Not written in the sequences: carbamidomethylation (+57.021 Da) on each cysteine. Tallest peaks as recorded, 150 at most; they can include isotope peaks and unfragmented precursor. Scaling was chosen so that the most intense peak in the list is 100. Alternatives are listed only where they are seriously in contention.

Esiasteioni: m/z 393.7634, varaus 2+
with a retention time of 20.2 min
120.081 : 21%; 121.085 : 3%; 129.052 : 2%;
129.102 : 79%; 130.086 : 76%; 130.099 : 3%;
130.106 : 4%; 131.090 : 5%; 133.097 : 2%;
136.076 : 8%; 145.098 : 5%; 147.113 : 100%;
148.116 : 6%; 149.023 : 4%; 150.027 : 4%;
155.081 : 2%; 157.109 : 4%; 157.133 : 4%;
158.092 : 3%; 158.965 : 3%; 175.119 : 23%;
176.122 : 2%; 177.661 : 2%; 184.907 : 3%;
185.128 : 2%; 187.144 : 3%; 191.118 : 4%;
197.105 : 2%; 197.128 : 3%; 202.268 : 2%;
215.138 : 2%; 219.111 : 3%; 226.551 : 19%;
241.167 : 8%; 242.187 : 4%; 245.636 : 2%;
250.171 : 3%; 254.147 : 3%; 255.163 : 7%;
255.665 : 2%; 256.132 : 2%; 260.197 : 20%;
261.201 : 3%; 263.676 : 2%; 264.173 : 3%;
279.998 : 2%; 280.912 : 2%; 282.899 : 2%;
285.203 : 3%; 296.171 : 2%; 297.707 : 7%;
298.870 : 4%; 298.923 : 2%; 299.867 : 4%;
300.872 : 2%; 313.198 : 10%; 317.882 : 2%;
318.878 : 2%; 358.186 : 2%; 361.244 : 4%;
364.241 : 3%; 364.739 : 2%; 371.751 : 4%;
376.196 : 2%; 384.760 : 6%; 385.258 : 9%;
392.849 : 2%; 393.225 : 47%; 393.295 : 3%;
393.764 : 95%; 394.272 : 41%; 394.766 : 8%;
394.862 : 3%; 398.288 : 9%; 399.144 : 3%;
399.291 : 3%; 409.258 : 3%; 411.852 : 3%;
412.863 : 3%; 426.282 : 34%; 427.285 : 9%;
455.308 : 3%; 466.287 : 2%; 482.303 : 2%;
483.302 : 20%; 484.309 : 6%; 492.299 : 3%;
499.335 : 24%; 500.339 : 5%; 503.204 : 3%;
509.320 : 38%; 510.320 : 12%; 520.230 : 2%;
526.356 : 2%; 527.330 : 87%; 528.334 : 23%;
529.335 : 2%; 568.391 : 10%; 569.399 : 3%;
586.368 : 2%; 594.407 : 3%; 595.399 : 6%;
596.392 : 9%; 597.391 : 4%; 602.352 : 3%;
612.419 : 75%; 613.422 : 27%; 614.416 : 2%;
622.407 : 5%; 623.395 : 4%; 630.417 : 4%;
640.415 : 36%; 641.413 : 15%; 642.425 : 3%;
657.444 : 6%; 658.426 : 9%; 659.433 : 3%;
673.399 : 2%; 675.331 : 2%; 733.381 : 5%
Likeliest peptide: RGVLTLK (95%)
Calculated mass: 785.5123 Da
Mass error: -0.1 ppm
Share of listed intensity explained: 66%
Cleavages seen: 5 of 6
Residues the ladder does not order: G2-V3
Assignments:
mz,ion
129.102,y1-H2O
130.086,y1-NH3
130.106,y1-H2O iso1
131.090,y1-NH3 iso1
147.113,y1
148.116,y1 iso1
187.144,int(LT-CO)
197.105,b2-NH3
197.128,int(LT-H2O)
215.138,int(LT)
242.187,y2-H2O
255.163,b5-H2O²⁺
255.665,b5-H2O²⁺ iso1
260.197,y2
261.201,y2 iso1
285.203,a3
296.171,b3-NH3
313.198,b3
361.244,y3
384.760,prec-H2O²⁺
393.764,prec²⁺
398.288,a4
399.291,a4 iso1
409.258,b4-NH3
426.282,b4
427.285,b4 iso1
499.335,a5
500.339,a5 iso1
509.320,b5-H2O
510.320,b5-H2O iso1
527.330,b5
528.334,b5 iso1
529.335,b5 iso2
612.419,a6
613.422,a6 iso1
622.407,b6-H2O
630.417,y6
640.415,b6
641.413,b6 iso1

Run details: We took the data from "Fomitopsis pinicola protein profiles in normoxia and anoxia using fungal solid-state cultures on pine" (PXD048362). Sample species: Fomitopsis pinicola. The digesting enzyme was trypsin. The mass spectrometer used for acquisition was Orbitrap Exploris 480.